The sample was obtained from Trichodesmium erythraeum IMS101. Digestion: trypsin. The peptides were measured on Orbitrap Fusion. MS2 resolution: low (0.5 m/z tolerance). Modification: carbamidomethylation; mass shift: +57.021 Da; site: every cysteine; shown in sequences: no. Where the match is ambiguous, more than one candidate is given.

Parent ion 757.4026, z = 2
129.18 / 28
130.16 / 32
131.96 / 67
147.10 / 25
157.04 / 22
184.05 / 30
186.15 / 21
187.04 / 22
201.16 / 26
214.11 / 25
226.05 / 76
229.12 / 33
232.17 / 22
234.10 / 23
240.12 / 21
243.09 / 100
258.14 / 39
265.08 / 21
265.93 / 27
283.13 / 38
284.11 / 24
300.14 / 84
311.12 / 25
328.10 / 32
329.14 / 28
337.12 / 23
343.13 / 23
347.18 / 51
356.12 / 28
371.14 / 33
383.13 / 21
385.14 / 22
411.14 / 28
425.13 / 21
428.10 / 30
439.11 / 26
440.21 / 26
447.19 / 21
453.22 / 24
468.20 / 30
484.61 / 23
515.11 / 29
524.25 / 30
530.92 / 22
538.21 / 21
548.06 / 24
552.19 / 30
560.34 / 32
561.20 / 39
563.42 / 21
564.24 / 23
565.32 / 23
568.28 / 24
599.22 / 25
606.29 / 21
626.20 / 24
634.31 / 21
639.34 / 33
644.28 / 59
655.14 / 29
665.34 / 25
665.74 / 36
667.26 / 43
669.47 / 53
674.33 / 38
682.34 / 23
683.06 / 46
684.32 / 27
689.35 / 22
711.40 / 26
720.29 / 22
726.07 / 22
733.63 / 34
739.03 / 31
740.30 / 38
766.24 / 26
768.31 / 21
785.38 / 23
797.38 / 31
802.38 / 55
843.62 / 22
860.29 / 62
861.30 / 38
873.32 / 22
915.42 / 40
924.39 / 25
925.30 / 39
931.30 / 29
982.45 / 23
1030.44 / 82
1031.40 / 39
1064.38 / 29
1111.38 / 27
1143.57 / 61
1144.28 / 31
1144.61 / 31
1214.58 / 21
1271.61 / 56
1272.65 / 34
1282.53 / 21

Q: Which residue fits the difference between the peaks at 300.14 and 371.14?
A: Delta = 71.00; match: alanine (A) (residue mass 71.04).

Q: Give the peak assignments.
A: y1 (147.10), b2-NH3 (226.05), y2 (234.10), b2 (243.09), b3 (300.14), a4 (343.13), y3 (347.18), b4 (371.14), y5 (560.34), b6 (599.22), y6 (674.33), a7 (684.32), y7-NH3 (785.38), y7 (802.38), y8 (915.42), y9 (1030.44), y9 13C (1031.40), y10 (1143.57), y11 (1214.58), y12 (1271.61), y12 13C (1272.65)

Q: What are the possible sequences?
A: NQGALDIQNNVLSK [99%]